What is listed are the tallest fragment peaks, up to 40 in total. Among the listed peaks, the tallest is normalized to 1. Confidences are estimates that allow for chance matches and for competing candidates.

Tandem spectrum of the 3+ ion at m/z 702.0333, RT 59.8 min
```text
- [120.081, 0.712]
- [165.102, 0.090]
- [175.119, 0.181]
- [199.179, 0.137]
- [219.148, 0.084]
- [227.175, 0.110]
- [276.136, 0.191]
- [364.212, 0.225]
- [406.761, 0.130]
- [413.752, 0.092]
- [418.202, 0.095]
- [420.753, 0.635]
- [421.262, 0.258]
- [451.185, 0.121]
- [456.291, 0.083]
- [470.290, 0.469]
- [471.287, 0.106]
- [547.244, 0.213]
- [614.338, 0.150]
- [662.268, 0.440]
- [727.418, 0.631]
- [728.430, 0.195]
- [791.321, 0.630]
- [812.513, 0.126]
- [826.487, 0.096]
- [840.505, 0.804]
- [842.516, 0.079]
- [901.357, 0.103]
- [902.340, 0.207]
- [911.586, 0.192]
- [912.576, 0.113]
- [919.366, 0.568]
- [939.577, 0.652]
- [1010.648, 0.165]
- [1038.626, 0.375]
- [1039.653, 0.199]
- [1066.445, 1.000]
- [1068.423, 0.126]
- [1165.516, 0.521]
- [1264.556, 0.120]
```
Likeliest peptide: GRVPGFLLVVFQEDENER
Certainty: near certain
Runners-up: none close
Calculated monoisotopic mass: 2103.0749 Da; Matched intensity: 82%; Species: Bacillus subtilis; Order not fixed by the main ion series: G1-F6, N16-E17
Explained peaks: 175.12 y1, 418.20 y3, 547.24 y4, 662.27 y5, 791.32 y6, 919.37 y7, 1066.45 y8, 1165.52 y9, 1264.56 y10, 614.34 b6, 727.42 b7, 364.21 b7(2+), 840.51 b8, 420.75 b8(2+), 939.58 b9, 470.29 b9(2+), 1038.63 b10, 901.36 y7-H2O, 902.34 y7-NH3, 451.19 y7-H2O(2+), 812.51 a8, 1010.65 a10, 199.18 int LL-CO, 227.18 int LL, 120.08 imm F

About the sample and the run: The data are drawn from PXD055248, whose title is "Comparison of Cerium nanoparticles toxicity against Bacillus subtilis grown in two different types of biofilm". The sample is from Bacillus subtilis. Conditions of this sample: strain: NCIB3610. The protease used was trypsin. Acquisition was done on Q Exactive.